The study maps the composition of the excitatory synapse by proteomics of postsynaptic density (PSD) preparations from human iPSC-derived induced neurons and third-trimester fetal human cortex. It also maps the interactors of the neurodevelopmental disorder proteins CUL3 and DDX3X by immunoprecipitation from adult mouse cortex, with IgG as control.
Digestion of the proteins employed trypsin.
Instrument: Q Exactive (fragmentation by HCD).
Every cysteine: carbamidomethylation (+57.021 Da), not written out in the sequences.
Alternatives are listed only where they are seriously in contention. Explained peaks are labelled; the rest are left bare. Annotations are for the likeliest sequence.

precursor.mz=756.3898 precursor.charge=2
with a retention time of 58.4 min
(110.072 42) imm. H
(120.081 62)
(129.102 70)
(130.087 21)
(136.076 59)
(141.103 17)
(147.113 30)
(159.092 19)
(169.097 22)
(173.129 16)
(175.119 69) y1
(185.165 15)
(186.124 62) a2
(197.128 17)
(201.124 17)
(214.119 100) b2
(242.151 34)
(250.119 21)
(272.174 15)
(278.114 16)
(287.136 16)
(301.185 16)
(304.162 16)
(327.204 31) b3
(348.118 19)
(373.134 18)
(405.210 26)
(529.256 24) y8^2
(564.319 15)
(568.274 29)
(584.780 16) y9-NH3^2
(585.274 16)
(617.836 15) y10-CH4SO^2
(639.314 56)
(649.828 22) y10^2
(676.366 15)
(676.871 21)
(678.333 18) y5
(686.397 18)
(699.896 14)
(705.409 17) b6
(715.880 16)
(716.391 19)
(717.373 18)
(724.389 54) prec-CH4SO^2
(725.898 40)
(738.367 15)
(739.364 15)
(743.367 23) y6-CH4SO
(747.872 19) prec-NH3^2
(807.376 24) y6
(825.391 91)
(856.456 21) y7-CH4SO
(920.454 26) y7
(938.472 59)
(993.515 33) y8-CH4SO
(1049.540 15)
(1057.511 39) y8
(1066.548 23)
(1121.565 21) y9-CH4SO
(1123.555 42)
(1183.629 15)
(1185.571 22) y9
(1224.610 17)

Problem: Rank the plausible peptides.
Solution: NVIQHLEM[Oxidation]ELNR
Certainty: 0.99
Likely also present: DSSTGQLWAYTER (2+, m/z 757.35): 304.162 y2, 405.210 y3, 568.274 y4, 639.314 y5, 825.391 y6, 938.472 y7, 1123.555 y9, 1224.610 y10